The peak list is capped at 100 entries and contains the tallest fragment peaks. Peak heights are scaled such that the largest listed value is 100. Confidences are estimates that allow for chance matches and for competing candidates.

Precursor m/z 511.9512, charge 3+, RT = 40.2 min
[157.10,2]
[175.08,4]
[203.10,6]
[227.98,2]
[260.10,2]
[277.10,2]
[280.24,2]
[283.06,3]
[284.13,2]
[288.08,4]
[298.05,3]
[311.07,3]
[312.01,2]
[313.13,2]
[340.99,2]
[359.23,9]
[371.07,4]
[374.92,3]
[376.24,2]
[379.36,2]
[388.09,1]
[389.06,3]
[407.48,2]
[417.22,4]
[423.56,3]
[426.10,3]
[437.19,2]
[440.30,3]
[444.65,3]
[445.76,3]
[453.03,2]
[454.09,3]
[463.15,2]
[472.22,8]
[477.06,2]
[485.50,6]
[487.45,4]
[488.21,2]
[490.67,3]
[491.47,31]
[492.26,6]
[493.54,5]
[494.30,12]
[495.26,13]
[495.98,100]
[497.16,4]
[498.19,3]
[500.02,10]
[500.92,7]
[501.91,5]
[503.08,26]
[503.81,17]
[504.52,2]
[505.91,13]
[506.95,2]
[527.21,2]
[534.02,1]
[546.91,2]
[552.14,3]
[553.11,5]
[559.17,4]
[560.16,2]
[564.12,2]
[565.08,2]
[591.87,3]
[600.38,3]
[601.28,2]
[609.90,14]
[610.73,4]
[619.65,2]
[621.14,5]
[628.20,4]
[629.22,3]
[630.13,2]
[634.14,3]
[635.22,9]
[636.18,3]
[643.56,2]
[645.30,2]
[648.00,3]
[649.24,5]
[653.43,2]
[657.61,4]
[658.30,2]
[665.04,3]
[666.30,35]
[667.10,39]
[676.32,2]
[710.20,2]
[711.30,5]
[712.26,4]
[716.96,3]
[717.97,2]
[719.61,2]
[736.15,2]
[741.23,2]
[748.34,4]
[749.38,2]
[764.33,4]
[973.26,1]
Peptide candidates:
1. TTLLNHILTADHGK (99%)
Modified residues: none
Formula: C67H112N20O21
Measured neutral mass: 1532.832 Da
Order not fixed by the main ion series: L4-L8, T9-K14
Matched peaks: 175.08 [a2]; 203.10 [b2]; 495.26 [b9-H2O 2+]; 505.91 [prec-H2O 3+]; 609.90 [y11 2+]; 628.20 [y6]; 666.30 [y12 2+ or b12 2+]; 716.96 [y13 2+]

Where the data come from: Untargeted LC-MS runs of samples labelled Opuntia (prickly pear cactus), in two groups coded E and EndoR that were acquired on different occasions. The proteins underwent trypsin digestion. Precursor fragmentation: CID. Fragment m/z values are accurate only to about 0.5.